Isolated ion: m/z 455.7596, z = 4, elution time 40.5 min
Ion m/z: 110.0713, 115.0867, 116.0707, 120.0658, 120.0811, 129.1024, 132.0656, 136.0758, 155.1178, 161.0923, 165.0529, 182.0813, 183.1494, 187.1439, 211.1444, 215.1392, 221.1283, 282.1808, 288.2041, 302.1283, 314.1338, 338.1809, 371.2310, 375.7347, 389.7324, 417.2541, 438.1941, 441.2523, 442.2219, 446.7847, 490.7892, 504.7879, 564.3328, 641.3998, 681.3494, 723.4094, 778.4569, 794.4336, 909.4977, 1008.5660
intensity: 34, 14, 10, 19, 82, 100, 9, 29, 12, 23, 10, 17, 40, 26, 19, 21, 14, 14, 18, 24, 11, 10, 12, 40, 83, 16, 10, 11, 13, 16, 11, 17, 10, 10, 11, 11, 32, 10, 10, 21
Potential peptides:
1. LTIKGAGHMVPTDKPLAA (0.90)
Calculated mass: 1819.0026 Da
Intensity explained: 36%
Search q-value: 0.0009
Source protein: Lysosomal protective protein (CTSA, P10619)
Organism: Homo sapiens
Precursor neutral mass: 1819.009 Da
Stretches of unproven order: L1-T2, I3-G7, P11-K14, P15-L16
Fragment matches: 110.0713 = immonium H, 161.0923 = y2, 187.1439 = a2, 215.1392 = b2, 282.1808 = internal PLA, 314.1338 = internal PTD, 371.2310 = y4, 389.7324 = b8^2, 504.7879 = b10^2, 641.3998 = b7, 778.4569 = b8, 794.4336 = y8-H2O, 909.4977 = b9, 1008.5660 = b10

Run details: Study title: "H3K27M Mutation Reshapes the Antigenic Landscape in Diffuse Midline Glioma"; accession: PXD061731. Sample species: Homo sapiens. The sample: strain: BT245; material: cells; genotype: H3K27M knockout (mutant H3F3A allele disrupted); health: diffuse midline glioma, H3K27-altered; treatment: untreated; medium: tumour stem medium; extract: HLA class I immunoprecipitation (W6/32). The experiment did not involve protease digestion of the sample. Acquired on Orbitrap Exploris 480 with HCD.